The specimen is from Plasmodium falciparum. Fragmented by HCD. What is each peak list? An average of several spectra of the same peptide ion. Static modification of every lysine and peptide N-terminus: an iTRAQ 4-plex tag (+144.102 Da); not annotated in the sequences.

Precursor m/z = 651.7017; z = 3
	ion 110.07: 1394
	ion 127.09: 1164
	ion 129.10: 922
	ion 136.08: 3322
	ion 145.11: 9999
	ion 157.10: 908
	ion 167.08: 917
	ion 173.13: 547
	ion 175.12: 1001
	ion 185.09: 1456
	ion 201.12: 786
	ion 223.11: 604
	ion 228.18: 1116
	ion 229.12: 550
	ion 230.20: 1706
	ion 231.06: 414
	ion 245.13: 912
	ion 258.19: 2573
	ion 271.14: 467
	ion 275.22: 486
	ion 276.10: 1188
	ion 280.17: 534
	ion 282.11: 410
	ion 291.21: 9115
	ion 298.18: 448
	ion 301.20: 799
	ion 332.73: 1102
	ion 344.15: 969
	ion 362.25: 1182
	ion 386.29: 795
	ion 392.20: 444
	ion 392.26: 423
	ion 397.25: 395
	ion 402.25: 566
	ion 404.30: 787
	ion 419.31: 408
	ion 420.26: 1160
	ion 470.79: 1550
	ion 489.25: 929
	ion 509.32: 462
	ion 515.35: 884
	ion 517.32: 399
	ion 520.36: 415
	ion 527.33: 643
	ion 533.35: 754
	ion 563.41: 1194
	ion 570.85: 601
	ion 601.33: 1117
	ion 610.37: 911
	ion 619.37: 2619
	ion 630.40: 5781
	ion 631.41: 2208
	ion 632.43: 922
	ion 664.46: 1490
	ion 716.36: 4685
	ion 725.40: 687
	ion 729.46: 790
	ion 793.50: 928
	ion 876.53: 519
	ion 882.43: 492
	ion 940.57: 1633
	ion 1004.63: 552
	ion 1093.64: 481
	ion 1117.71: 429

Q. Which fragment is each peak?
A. intact tag = 145.11, y1 = 291.21, b5 = 716.36, y8++ = 619.37, b1 = 258.19, a1 = 230.20, y5 = 940.57, y5++ = 470.79, y3 = 664.46, y2 = 563.41, b4 = 601.33, y3++ = 332.73, internal-DDL = 344.15, y4 = 793.50, y8-H2O++ = 610.37, y6++ = 527.33, y7++ = 570.85, internal-PSI-H2O = 280.17, b7-H2O = 882.43, internal-PSI = 298.18, y4++ = 397.25

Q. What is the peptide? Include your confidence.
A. IDDLDPSIFETKK
Posterior probability: 0.99
Competing matches: nothing close

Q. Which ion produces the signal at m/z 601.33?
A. The peak at m/z 601.33 is b4: the first 4 residues (IDDL), charge 1+.

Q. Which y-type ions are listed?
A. y1, y2, y3, y4, y5, y6, y7 and y8.